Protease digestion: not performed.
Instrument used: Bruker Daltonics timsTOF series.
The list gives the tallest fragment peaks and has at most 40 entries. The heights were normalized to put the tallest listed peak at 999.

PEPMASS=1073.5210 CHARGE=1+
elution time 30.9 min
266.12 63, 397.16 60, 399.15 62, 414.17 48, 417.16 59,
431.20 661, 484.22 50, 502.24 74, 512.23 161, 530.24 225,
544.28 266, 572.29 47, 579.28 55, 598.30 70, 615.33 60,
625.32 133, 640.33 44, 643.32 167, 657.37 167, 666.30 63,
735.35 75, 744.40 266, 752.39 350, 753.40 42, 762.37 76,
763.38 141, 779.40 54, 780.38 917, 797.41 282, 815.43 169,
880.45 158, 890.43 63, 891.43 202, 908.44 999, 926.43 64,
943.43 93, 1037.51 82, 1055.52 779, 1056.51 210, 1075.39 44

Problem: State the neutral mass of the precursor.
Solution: Neutral mass: 1072.514 Da; formula: (m/z − 1.00728) × 1.

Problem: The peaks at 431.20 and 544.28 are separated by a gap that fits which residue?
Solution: Difference 113.08, in line with leucine or isoleucine (L/I) (residue mass 113.08).

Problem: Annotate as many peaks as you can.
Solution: y3 +HQF 431.20; y4 +L 544.28; y5 +L 657.37; y6 +S 744.40; y7 +A 815.43; b4 417.16; b5 +L 530.24; b6 +L 643.32; b7 +H 780.38; b8 +Q 908.44; y5-NH3 640.33; b4-H2O 399.15; b5-H2O 512.23; b6-H2O 625.32; b7-H2O 762.37; b8-H2O 890.43; a5 502.24; a6 615.33; a7 752.39; a8 880.45; p-H2O 1055.52; a7 13C 753.40; p-H2O 13C 1056.51

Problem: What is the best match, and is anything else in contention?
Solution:
* EEASLLHQF, probability 0.99

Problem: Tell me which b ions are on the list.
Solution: b4, b5, b6, b7 and b8.

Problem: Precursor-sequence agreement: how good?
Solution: Calc. m/z 1073.5262, error -4.8 ppm.

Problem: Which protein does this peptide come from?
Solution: Spectrin beta chain, non-erythrocytic 1 (SPTBN1, Q01082), residues 741 to 749.

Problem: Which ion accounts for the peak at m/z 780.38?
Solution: The peak at m/z 780.38 is b7: the first 7 residues (EEASLLH), charge 1+.